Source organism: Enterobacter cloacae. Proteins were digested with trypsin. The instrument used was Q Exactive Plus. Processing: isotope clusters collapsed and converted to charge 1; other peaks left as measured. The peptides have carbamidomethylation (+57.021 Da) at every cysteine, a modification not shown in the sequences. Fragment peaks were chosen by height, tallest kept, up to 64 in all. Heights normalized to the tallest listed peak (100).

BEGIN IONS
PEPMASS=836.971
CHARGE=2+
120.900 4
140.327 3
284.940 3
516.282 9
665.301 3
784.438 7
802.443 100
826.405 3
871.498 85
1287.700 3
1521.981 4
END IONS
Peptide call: no reliable match
Precursor neutral mass: 1671.927 Da